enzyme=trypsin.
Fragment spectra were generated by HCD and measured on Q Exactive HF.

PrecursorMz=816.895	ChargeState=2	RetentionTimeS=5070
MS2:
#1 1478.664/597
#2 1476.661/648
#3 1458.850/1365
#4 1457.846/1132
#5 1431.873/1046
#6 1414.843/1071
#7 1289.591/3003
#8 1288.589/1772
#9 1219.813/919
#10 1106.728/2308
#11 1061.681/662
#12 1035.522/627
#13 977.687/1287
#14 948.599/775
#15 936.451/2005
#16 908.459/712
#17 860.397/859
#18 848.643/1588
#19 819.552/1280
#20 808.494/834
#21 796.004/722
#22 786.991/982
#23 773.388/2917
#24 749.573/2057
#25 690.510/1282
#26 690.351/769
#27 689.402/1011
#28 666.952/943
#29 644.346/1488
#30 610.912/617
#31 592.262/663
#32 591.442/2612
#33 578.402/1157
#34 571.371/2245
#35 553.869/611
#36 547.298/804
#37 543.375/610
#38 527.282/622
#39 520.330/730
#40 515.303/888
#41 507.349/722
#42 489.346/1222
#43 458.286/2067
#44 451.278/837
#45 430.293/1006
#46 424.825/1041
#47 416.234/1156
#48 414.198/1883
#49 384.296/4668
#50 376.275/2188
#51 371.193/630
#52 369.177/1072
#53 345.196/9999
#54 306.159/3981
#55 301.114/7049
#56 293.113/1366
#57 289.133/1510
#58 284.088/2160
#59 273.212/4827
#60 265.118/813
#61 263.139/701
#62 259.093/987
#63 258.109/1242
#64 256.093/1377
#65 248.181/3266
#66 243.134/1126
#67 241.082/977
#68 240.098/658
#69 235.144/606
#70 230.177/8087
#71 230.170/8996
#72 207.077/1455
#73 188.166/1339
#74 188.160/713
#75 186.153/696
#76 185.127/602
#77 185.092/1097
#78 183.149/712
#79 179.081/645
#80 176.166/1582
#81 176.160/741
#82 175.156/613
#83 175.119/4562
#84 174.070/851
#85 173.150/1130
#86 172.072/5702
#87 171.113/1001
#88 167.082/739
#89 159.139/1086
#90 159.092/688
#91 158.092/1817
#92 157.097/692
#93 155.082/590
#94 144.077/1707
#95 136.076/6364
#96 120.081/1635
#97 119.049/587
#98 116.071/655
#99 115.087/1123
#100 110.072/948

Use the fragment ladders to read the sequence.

A neutral mass of 1631.775 Da follows from the precursor at m/z 816.895 with charge 2+.

y series, C-terminal residue first, counted from water plus a proton (19.018):
y1 175.119: +156.101 = R
y2 306.159: +131.040 = M
y? 860.397: +554.238 = an unassigned stretch
y? 1288.589: +428.192 = an unassigned stretch
Mass difference, last y ion to MH+: 344.19 = tentatively D, after taking off the terminal +229.16

Beginning at a proton (1.007), read the b ions from the N-terminus:
b1 345.196: +344.189 = tentatively D, after taking off the terminal +229.16
b2 416.234: +71.038 = A
b3 515.303: +99.069 = V
b4 644.346: +129.043 = E
b5 773.388: +129.042 = E
b6 936.451: +163.063 = Y
b7 1035.522: +99.071 = V

b 1035.522 plus y 306.159 differs from the neutral mass plus two protons by 292.11 = a gap, perhaps E + Y

Sequence with mass gaps: (344.189 Da)AVEEYV(292.11 Da)MR.

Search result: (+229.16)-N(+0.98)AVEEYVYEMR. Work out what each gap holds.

The gap of 344.189 is (+229.16)-N(+0.98), calculated 344.190.
The gap of 292.11 is YE, calculated 292.106.
Total: 1631.770 Da calculated, 1631.775 Da from the precursor.

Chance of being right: 0.99
Identified fragments:
| m/z | ion |
|---|---|
| 175.119 | y1 |
| 306.159 | y2 |
| 860.397 | y6 |
| 1288.589 | y10 |
| 345.196 | b1 |
| 416.234 | b2 |
| 515.303 | b3 |
| 644.346 | b4 |
| 773.388 | b5 |
| 936.451 | b6 |
| 1035.522 | b7 |
| 158.092 | y1-NH3 |
| 289.133 | y2-NH3 |
| 908.459 | a6 |
| 136.076 | imm Y |
| 230.170 | cleaved tag |